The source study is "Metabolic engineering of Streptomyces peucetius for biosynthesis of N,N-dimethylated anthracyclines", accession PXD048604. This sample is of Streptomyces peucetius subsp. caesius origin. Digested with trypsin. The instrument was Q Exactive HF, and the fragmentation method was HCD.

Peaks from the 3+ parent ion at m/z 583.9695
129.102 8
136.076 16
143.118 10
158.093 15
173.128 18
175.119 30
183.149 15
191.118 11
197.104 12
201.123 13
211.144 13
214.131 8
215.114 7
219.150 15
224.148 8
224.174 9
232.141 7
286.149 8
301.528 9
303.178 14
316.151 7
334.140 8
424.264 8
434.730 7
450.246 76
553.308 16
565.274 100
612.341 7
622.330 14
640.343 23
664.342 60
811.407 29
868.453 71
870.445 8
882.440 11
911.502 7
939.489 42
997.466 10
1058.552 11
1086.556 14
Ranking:
#1 GRPLESLDAFVDFAGR | 70%
#2 GRPIESLDAFVDFAGR | 25%
These differ only by I and L, which have the same mass.
Neutral mass: 1748.887 Da
Interpreted peaks, assuming the first:
565.27: y5+
450.25: y4+
868.45: b8+
664.34: y6+
939.49: b9+
175.12: y1+
811.41: y7+
640.34: b6+
173.13: int. SL-CO
553.31: b5+
183.15: int. PL-CO
158.09: y1-NH3+
303.18: y3+
1086.56: b10+
622.33: b6-H2O+
201.12: int. SL
211.14: int. PL
197.10: b2-NH3+
882.44: y8+
997.47: y9+
286.15: y3-NH3+
214.13: b2+
424.26: b4+
334.14: int. DAF
215.11: y2-NH3+
232.14: y2+
434.73: b8++
316.15: int. SLD